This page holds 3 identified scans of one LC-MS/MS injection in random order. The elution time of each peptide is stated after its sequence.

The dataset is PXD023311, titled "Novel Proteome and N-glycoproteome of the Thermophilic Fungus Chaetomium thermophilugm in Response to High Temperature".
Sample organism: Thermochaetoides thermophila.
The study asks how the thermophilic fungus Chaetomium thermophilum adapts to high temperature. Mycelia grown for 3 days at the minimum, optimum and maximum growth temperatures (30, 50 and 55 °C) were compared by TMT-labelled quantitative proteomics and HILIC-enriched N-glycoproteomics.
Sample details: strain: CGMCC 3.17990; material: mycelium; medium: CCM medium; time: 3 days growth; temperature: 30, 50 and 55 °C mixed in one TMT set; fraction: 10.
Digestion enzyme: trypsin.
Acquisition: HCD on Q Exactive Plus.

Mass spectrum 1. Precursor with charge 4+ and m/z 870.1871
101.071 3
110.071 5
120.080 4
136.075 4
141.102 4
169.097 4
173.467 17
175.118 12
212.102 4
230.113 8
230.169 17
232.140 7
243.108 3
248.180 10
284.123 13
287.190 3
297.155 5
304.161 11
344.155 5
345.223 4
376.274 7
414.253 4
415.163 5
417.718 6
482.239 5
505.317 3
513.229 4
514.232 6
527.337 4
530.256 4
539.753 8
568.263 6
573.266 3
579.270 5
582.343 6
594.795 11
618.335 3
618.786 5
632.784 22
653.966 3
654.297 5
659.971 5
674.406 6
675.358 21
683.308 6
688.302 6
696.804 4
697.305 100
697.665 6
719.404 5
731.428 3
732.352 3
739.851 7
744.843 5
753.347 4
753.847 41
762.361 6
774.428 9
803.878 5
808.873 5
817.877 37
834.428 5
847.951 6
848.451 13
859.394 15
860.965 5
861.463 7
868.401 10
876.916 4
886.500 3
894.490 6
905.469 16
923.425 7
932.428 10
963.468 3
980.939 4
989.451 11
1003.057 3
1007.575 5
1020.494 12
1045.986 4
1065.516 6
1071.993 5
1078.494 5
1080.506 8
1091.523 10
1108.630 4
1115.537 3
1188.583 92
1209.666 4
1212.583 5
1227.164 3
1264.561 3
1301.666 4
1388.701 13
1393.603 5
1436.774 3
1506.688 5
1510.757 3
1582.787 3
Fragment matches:
mz,ion
101.071,imm Q
110.071,imm H
175.118,y1
230.169,cleaved tag
232.140,y2
284.123,internal PAD
287.190,b1
344.155,internal TQN
345.223,y3
415.163,internal PADM
417.718,b6^2
482.239,b7^2
514.232,internal PADMV
530.256,b8-H2O^2
582.343,b4
594.795,y11^2
618.335,y5
675.358,y6
688.302,b11-NH3^2
719.404,b5
744.843,b12-NH3^2
753.347,b12^2
774.428,y7
808.873,b13-NH3^2
834.428,b6
859.394,b14-NH3^2
905.469,y8
923.425,b15-NH3^2
963.468,b7
1020.494,y9
1080.506,b18-NH3^2
1091.523,y10
1188.583,y11
1301.666,y12
1388.701,y13
Sequence: (+229.16)-GPPTHDENGEEIQTQNISIPADMVGC(+57.02)IIGR
Posterior probability: 0.90
Elution time: 30.3 minutes

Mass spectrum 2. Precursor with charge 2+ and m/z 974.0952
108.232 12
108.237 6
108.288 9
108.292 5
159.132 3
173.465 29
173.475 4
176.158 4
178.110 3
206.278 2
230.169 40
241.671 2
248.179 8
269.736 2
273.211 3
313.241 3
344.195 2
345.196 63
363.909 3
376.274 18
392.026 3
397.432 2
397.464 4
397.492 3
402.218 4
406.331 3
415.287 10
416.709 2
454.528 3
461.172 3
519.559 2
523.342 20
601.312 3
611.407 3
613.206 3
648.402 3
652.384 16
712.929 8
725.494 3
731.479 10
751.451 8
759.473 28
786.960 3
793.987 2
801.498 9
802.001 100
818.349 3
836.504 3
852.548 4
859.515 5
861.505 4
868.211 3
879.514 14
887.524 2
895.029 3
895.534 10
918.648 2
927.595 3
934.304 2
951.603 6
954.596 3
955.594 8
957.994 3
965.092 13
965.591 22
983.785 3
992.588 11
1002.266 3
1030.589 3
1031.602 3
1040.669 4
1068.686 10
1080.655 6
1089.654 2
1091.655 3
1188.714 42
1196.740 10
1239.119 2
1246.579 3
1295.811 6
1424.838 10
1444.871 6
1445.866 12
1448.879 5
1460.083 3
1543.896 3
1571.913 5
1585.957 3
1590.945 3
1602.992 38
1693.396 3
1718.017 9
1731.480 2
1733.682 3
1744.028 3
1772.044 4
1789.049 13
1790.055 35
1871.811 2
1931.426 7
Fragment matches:
mz,ion
230.169,cleaved tag
345.196,b1
376.274,y1
402.218,b2
415.287,internal GK(+229.16)
523.342,y2
611.407,internal GK(+229.16)PV
648.402,b8^2
652.384,y3
712.929,b9^2
731.479,a3
751.451,y4
759.473,b3
802.001,y10^2
861.505,y5-H2O
879.514,y5
927.595,a5
955.594,b5
965.092,p-H2O^2
965.591,p-H2O^2+i
992.588,y6
1068.686,b6
1091.655,y7
1188.714,y8
1196.740,b7
1295.811,b8
1424.838,b9
1571.913,b10
1585.957,y10-NH3
1602.992,y10
Sequence: (+229.16)-N(+0.98)GK(+229.16)PVIQVEFK(+229.16)
Posterior probability: 0.99
Elution time: 22.9 minutes

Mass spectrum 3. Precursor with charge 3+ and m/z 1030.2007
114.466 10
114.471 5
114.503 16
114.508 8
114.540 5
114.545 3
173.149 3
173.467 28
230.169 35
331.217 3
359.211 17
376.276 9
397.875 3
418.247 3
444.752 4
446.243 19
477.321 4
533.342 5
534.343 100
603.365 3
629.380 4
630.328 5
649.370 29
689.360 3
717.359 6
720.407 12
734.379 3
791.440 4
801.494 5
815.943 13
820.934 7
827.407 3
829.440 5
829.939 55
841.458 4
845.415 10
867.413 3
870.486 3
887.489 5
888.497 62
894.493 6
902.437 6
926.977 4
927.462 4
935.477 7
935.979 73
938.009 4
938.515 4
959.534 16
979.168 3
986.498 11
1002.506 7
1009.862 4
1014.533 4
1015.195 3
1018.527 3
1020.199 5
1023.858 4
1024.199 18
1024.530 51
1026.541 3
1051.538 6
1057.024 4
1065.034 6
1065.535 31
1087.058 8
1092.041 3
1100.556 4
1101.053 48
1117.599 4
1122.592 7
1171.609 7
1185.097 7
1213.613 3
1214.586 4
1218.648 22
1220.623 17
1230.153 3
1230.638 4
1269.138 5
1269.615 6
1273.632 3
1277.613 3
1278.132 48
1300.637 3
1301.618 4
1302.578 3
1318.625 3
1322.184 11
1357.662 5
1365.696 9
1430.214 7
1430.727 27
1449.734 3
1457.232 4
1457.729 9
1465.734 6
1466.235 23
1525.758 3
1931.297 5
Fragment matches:
mz,ion
230.169,cleaved tag
331.217,a1
359.211,b1
376.276,y1
418.247,a2
444.752,y7^2
446.243,b2
477.321,y2
534.343,y3
629.380,internal PSSK(+229.16)
630.328,b4
649.370,y4
689.360,a5
717.359,b5
720.407,y5
791.440,y6
820.934,b12-H2O^2
827.407,b6-H2O
829.939,b12^2
841.458,internal PSSK(+229.16)PD
845.415,b6
870.486,y7-H2O
888.497,y7
894.493,y14^2
902.437,b7
926.977,b14-H2O^2
927.462,b14-NH3^2
935.979,b14^2
938.009,y15^2
938.515,y15^2+i
959.534,y8
986.498,b15^2
1024.199,p-H2O^3
1024.530,p-NH3^3
1057.024,b17-NH3^2
1065.535,b17^2
1092.041,b18-H2O^2
1101.053,b18^2
1117.599,y10
1122.592,y19^2
1185.097,b20^2
1214.586,b10
1218.648,y11
1220.623,b21^2
1269.615,b22-NH3^2
1278.132,b22^2
1301.618,b11
1322.184,y23^2
1365.696,y24^2
1430.727,y13
Sequence: (+229.16)-ESPSSQGQPSSK(+229.16)PDTSAAPAAN(+0.98)GTK(+229.16)
Posterior probability: 0.99
Elution time: 10.8 minutes